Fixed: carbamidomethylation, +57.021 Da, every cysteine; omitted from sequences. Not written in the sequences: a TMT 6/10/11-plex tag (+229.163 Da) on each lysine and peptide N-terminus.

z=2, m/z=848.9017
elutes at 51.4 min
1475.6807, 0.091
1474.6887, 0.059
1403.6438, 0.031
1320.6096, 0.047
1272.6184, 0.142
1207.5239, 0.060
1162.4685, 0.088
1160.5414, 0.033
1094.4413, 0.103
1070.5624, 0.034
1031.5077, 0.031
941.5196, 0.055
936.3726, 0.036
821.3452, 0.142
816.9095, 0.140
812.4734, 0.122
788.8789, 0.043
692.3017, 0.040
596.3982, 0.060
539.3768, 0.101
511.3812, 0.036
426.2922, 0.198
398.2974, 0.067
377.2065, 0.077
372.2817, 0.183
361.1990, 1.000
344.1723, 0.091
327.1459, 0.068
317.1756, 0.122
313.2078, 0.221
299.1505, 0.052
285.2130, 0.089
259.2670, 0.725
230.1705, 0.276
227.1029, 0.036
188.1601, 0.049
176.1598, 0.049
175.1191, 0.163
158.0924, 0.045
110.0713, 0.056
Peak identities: {"158.0924": "y1-NH3+", "175.1191": "y1+", "230.1705": "tag ion", "344.1723": "y2-NH3+", "361.1990": "y2+", "377.2065": "b1+", "426.2922": "b2-CH4SO+", "539.3768": "b3-CH4SO+", "596.3982": "b4-CH4SO+", "692.3017": "y5+", "812.4734": "b6-CH4SO+", "816.9095": "precursor-CH4SO++", "821.3452": "y6+", "936.3726": "y7+", "941.5196": "b7-CH4SO+", "1070.5624": "b8-CH4SO+", "1094.4413": "y9+", "1207.5239": "y10+", "1272.6184": "b10-CH4SO+", "1320.6096": "y11+"}
Possible identities:
#1 M(+15.99)IIGTDEESDWR	high
Modifications: oxidation on M1
Explained intensity: 58%
Cleavages seen: 8 of 11
Source protein: Putative dipeptidase YtjP (ytjP, O34944)
Position in protein: 144-155
Species: Bacillus subtilis
Precursor neutral mass: 1695.789 Da
Stretches of unproven order: G4-T5, E8-D10

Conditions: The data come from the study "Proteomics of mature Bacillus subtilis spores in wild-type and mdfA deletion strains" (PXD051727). Taxon: Bacillus subtilis PY79. The enzyme used for digestion was trypsin. Instrument used: Orbitrap Fusion.